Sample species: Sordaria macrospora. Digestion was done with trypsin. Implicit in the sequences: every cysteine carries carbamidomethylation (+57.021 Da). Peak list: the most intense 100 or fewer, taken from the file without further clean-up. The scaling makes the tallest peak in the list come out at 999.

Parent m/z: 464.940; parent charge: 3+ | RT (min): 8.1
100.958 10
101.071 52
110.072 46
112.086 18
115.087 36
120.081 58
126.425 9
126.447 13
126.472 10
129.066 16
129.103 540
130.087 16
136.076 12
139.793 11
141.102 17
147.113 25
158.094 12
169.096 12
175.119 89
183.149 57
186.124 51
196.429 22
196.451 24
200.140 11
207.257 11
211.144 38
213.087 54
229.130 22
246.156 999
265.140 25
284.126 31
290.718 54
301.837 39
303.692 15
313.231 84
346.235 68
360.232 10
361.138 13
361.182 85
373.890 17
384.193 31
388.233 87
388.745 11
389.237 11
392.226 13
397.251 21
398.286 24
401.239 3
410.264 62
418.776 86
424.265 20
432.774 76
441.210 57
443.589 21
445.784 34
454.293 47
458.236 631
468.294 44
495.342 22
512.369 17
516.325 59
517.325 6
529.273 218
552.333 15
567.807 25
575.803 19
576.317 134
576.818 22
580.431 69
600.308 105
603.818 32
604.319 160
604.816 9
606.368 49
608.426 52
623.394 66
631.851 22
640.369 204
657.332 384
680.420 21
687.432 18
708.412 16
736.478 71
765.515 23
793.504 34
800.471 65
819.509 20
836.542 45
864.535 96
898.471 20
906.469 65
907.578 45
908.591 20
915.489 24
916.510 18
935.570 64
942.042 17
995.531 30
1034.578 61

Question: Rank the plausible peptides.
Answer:
1. LKRPLQGAAPDAR - 99%

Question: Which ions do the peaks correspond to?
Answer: y2+ = 246.156 | y4+ = 458.236 | y7+ = 657.332 | y5+ = 529.273 | y12++ = 640.369 | y11++ = 576.317 | y6+ = 600.308 | b8+ = 864.535 | y1+ = 175.119 | y3+ = 361.182 | b8++ = 432.774 | b6+ = 736.478 | a5+ = 580.431 | b9+ = 935.570 | int PL-CO = 183.149 | y4-NH3+ = 441.210 | int PD = 213.087 | b5+ = 608.426 | Q immonium = 101.071 | a9+ = 907.578 | a8+ = 836.542 | b9++ = 468.294 | int PL = 211.144 | b7+ = 793.504 | int APD = 284.126 | y8-H2O++ = 384.193 | y10+ = 995.531 | y11-NH3++ = 567.807 | y5++ = 265.140 | b3+ = 398.286 | a7+ = 765.515 | y11++ isotope = 576.818 | y2-NH3+ = 229.130 | b4+ = 495.342 | y12-NH3++ = 631.851 | b7++ = 397.251 | b8-NH3++ = 424.265 | y9+ = 898.471 | R-NH3 immonium = 112.086 | int AP-CO = 141.102 | int GA = 129.066 | y1-NH3+ = 158.094 | int AP = 169.096 | b7-NH3++ = 388.745 | b6-NH3++ = 360.232

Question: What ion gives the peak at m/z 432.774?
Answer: Assignment for m/z 432.774: b8++, i.e. the first 8 residues (LKRPLQGA), charge 2+.

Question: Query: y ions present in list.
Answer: y1, y2, y3, y4, y5, y6, y7, y9, y10, y11 and y12.